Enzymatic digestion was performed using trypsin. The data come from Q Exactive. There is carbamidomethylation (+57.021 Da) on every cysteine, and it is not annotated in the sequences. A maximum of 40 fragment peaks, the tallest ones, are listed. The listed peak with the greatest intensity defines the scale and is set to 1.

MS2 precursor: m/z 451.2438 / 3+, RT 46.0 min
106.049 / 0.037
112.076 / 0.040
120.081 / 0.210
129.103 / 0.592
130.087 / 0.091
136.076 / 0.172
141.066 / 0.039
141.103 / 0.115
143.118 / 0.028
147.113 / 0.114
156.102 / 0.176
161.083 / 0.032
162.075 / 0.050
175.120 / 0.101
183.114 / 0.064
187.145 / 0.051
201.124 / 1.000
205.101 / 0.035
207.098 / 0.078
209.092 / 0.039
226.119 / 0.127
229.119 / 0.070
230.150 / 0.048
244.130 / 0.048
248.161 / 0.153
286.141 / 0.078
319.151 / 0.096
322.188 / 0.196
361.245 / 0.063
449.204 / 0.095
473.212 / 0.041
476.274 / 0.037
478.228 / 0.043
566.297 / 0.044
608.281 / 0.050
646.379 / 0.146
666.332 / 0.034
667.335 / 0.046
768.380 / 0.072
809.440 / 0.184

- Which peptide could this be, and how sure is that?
    DIADKYGLDITK - 99%

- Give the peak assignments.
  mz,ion
129.10,y(1)-H2O
130.09,y(1)-NH3
136.08,immonium Y
147.11,y(1)
201.12,a(2)
229.12,b(2)
230.15,y(2)-H2O
244.13,int(DK)
248.16,y(2)
286.14,int(GLD)
361.25,y(3)
449.20,int(YGLD)
476.27,y(4)
478.23,int(ADKY)
646.38,y(6)
809.44,y(7)

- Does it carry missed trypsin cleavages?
  n = 1; after K5.

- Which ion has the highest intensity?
  m/z 201.124 is assigned as a(2), that is, the first 2 residues (DI), charge 1+, minus CO.